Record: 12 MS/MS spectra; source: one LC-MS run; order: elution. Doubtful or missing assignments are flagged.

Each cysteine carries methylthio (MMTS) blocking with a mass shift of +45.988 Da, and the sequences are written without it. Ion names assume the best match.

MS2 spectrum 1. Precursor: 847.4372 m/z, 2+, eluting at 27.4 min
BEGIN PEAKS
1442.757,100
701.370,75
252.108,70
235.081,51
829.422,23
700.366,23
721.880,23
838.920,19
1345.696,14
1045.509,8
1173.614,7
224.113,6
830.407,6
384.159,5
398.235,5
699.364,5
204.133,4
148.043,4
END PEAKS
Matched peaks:
  1045.509 y7
  1173.614 y8
  1345.696 y10
  1442.757 y11
  721.880 y11^2
  252.108 b2
  235.081 b2-NH3
  224.113 a2
  838.920 precursor-NH3^2
  398.235 internal PTAK
Ranking:
- NHPTAKEEK[+114.0429]EQLR, 0.30
- something else, 0.70

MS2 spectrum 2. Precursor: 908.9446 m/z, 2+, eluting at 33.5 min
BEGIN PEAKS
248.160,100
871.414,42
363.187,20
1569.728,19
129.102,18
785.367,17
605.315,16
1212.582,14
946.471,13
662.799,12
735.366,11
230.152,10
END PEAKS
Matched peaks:
  248.160 y2
  363.187 y3
  605.315 y5
  871.414 y7
  946.471 b7
  1212.582 b9
  1569.728 b12
  785.367 b12^2
  129.102 y1-H2O
  230.152 y2-H2O
  662.799 b10-NH3^2
Ranking:
- KDFNQAK[+114.0429]HEEIDTK, 0.40
- something else, 0.60

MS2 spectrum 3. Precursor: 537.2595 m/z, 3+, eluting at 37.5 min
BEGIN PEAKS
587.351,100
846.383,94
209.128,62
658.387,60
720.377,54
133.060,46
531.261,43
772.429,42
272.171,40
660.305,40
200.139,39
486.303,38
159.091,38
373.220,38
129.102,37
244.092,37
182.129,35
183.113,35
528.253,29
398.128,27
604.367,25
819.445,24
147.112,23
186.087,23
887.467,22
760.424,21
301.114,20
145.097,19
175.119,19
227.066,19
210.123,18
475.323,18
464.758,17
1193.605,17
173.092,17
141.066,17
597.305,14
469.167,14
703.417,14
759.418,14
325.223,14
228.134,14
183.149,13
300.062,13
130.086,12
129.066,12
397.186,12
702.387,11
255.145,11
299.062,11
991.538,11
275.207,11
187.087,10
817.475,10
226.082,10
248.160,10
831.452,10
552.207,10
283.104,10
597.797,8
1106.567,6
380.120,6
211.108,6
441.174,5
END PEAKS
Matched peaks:
  147.112 y1
  275.207 y2
  475.323 y4
  604.367 y5
  817.475 y7
  991.538 y9
  1106.567 y10
  1193.605 y11
  597.305 y11^2
  244.092 b2
  129.102 y1-H2O
  130.086 y1-NH3
  226.082 b2-H2O
  227.066 b2-NH3
Ranking:
- DQTASDSSNVESLKK selected as M+1, 0.90

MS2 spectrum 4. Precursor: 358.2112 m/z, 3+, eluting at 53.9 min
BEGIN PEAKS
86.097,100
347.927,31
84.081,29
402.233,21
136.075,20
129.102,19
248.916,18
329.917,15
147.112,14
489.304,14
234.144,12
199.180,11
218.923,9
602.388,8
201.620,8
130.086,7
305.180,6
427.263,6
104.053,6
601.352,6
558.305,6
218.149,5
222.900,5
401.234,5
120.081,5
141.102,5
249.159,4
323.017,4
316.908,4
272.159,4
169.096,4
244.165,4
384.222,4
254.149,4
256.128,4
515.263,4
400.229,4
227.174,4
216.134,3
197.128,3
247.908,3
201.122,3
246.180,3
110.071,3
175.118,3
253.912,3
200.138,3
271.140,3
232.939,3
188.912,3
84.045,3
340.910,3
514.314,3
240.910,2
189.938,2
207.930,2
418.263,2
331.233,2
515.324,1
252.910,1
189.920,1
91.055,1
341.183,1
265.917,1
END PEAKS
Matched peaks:
  147.112 y1
  234.144 y2
  305.180 y3
  402.233 y4
  201.620 y4^2
  427.263 b3
  558.305 b4
  129.102 y1-H2O
  130.086 y1-NH3
  216.134 y2-H2O
  384.222 y4-H2O
  249.159 y5-H2O^2
  271.140 b4-NH3^2
  141.102 internal PA-CO
  169.096 internal PA
  256.128 internal PAS
  84.081 Imm-K-NH3
  86.097 Imm-L/I
  104.053 Imm-M
Ranking:
- AK[+114.0429]IMIPASK, 0.65
- something else, 0.35

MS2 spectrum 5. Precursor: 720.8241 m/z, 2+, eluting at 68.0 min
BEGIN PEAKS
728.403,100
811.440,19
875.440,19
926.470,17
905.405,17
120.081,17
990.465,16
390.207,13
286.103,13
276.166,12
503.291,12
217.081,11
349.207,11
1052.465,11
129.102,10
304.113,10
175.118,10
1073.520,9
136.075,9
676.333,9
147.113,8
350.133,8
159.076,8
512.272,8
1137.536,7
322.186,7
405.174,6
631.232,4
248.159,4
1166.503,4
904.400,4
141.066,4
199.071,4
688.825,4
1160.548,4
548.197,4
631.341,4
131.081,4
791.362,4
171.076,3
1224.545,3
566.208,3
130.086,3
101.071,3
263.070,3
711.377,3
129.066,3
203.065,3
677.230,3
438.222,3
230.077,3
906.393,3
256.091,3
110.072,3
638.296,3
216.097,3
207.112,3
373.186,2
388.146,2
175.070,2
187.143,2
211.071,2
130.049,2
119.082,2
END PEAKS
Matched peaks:
  175.118 y1
  276.166 y2
  390.207 y3
  503.291 y4
  728.403 y6
  875.440 y7
  438.222 y7^2
  990.465 y8
  1137.536 y9
  217.081 b2
  304.113 b3
  566.208 b5
  373.186 y3-NH3
  711.377 y6-NH3
  811.440 y7-CH4SO
  926.470 y8-CH4SO
  199.071 b2-H2O
  286.103 b3-H2O
  548.197 b5-H2O
  688.825 precursor-CH4SO^2
  175.070 internal N[+0.9840]S-CO
  203.065 internal N[+0.9840]S
  216.097 internal NT
  263.070 internal DM[+15.9949]
  350.133 internal N[+0.9840]SF
  101.071 Imm-Q
  120.081 Imm-F
Ranking:
- TN[+0.9840]SFDM[+15.9949]PQLNTR, 0.98

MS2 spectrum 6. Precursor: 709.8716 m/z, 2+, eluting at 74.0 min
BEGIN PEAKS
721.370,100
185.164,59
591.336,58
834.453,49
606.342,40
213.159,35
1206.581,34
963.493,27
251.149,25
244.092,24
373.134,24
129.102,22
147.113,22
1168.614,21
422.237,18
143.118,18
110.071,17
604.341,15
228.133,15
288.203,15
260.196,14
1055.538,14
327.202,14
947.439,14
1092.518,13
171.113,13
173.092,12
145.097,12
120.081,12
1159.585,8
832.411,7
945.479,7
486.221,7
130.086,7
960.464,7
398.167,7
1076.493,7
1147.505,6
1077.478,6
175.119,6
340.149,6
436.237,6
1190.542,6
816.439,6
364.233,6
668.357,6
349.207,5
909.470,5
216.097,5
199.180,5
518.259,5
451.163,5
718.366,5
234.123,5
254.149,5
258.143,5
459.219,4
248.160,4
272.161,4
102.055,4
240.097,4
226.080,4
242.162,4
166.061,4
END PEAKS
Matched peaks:
  147.113 y1
  248.160 y2
  349.207 y3
  436.237 y4
  606.342 y6
  721.370 y7
  834.453 y8
  963.493 y9
  1206.581 y11
  213.159 b2
  327.202 b3
  129.102 y1-H2O
  130.086 y1-NH3
  816.439 y8-H2O
  945.479 y9-H2O
  185.164 a2
  143.118 internal GL-CO
  171.113 internal GL
  216.097 internal NE-CO
  226.080 internal NE-H2O
  228.133 internal LN
  244.092 internal NE
  258.143 internal GLS
  373.134 internal NEE
  486.221 internal LNEE
  102.055 Imm-E
Ranking:
- VLNEEIN[+0.9840]GLSTTK, 0.99

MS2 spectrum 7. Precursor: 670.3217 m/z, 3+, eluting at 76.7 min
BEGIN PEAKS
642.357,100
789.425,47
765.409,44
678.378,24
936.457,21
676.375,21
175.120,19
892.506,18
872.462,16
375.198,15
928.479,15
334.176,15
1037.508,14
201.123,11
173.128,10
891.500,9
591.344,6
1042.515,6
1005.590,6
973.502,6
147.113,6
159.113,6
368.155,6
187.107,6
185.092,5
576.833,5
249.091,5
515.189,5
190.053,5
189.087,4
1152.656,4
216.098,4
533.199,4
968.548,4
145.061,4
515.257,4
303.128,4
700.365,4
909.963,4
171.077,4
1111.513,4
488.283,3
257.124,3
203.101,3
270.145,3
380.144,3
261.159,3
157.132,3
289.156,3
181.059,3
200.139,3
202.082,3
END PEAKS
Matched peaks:
  175.120 y1
  591.344 y5
  678.378 y6
  765.409 y7
  928.479 y8
  1042.515 y9
  201.123 b2
  270.145 b3-H2O
  173.128 a2
  380.144 internal TYD
Ranking:
- VTSTYDPTTNYSSTTTLR selected as M+1, 0.85
- something else, 0.15

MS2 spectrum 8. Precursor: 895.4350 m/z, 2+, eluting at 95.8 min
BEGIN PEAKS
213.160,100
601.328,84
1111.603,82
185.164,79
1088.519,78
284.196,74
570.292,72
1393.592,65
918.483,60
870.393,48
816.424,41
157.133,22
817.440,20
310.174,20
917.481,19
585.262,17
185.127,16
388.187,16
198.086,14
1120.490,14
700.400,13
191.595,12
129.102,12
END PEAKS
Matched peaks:
  310.174 y2
  570.292 y4
  870.393 y7
  1120.490 y9
  1393.592 y12
  213.160 b2
  284.196 b3
  129.102 y1-H2O
  185.164 a2
  157.133 internal AI-CO
  185.127 internal AI
Ranking:
- LVAISDASYGN[+0.9840]QPYYK, 0.40
- IVAISDASYGN[+0.9840]QPYYK, 0.30
- LVAISDASYGNQ[+0.9840]PYYK, 0.15

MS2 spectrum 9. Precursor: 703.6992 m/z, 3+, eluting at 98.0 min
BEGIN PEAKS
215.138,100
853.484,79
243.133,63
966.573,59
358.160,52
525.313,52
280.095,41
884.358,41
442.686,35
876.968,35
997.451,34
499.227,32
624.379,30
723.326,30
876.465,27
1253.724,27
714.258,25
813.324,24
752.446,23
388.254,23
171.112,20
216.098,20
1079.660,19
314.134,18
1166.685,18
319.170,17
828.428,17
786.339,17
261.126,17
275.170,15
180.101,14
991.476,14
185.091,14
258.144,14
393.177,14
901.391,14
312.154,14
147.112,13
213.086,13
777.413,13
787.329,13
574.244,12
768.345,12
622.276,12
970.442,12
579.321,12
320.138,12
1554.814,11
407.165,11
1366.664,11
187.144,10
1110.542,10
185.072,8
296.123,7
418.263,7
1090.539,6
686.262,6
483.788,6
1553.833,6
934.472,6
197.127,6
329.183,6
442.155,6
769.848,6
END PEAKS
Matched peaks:
  147.112 y1
  275.170 y2
  388.254 y3
  525.313 y4
  624.379 y5
  752.446 y6
  853.484 y7
  966.573 y8
  483.788 y8^2
  1079.660 y9
  1166.685 y10
  1253.724 y11
  1553.833 y14
  777.413 y14^2
  876.465 y16^2
  243.133 b2
  358.160 b3
  258.144 y2-NH3
  215.138 a2
  185.091 internal DP-CO
  213.086 internal DP
  216.098 internal QS
  296.123 internal DPT-H2O
  314.134 internal DPT
  329.183 internal TQV
  876.968 y16^2 iso1
Ranking:
- LEDPTN[+0.9840]GQSSIITQVHLQK, 0.90
- LEDPTNGQ[+0.9840]SSIITQVHLQK, 0.05
The fragments leave the site open.

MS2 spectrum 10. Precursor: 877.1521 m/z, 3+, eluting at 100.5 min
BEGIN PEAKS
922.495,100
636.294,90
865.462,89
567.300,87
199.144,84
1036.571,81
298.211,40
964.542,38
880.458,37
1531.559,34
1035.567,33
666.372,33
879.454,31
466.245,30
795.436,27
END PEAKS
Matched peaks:
  466.245 y4
  567.300 y5
  666.372 y6
  865.462 y8
  964.542 y9
  1035.567 y10
  199.144 b2
  298.211 b3
  1036.571 y10 iso1
Ranking:
- VVVATSLNPPKENELAVAQVTGHPR selected as M+3, 0.75
- VVVATSLNPPKEN[+0.9840]ELAVAQVTGHPR selected as M+2, 0.15
A deamidated peptide is hard to tell from a heavier isotope of the unmodified one.

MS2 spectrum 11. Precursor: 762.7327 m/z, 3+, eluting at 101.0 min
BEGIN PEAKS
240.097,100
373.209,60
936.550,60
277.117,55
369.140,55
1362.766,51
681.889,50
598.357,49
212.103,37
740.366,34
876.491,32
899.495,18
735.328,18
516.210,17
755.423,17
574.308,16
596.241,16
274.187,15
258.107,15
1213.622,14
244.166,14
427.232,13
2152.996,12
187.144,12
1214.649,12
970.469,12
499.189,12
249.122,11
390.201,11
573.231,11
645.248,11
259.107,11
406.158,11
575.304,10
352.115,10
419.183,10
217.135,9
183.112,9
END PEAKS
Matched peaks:
  373.209 y3
  598.357 y5
  936.550 y8
  1362.766 y12
  681.889 y12^2
  755.423 y13^2
  876.491 y15^2
  258.107 b2
  240.097 b2-H2O
  369.140 b3-H2O
  516.210 b4-H2O
  645.248 b5-H2O
  212.103 internal PN
  249.122 internal EF-CO
  259.107 internal EF-H2O
  277.117 internal EF
  390.201 internal FEI
  406.158 internal EFE
  427.232 internal PNSK
Ranking:
- EQEFEIFPNSKPLQPKPEK selected as M+1, 0.90

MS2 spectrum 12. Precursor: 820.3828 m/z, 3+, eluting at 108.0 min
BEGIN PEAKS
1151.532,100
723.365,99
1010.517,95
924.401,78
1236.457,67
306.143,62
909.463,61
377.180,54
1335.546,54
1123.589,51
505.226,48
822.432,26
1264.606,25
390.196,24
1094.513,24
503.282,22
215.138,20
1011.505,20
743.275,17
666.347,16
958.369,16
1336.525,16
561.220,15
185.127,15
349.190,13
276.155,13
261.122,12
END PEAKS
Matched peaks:
  276.155 y2
  390.196 y3
  503.282 y4
  666.347 y5
  723.365 y6
  822.432 y7
  909.463 y8
  1010.517 y9
  1123.589 y10
  743.275 b6
  958.369 b8
  561.220 b9^2
  1236.457 b10
  1335.546 b11
  215.138 internal IT
Ranking:
- HTNM[+15.9949]ENTNYDVITSVGYLNEK selected as M+1, 0.98

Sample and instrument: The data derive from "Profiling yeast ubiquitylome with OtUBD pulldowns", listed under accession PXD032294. The sample derives from Saccharomyces cerevisiae. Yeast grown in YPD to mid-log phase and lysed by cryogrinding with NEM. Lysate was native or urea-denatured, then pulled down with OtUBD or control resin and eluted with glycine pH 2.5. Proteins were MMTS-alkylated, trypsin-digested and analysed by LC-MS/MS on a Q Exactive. Protease used: trypsin. Mass spectrometer used: Q Exactive.